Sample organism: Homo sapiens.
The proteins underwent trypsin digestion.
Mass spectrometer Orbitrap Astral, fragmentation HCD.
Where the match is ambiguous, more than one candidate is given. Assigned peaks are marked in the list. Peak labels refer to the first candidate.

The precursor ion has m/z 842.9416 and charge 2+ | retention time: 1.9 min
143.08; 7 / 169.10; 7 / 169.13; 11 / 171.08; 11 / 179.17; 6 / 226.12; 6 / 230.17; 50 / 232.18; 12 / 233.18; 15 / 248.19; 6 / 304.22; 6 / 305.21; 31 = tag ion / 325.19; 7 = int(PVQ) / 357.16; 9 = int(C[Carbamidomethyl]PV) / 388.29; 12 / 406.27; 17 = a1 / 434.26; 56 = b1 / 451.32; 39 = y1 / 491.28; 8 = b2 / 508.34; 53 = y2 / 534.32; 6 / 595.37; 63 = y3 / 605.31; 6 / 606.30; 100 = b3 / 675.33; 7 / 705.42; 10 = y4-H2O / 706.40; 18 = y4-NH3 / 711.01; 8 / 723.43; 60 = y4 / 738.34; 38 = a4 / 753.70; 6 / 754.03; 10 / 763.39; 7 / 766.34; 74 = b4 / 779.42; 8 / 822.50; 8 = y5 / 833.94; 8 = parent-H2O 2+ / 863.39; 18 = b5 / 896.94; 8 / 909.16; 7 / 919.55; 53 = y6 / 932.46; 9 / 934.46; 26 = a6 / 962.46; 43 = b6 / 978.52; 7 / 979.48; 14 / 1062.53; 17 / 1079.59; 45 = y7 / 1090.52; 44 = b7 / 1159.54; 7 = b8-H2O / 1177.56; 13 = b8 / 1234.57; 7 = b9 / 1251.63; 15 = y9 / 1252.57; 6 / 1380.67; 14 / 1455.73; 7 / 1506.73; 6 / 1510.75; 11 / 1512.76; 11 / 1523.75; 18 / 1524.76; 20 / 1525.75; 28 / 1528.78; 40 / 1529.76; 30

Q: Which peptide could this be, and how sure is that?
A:
#1 [TMTpro]-EGDC[Carbamidomethyl]PVQSGK[TMTpro] - near certain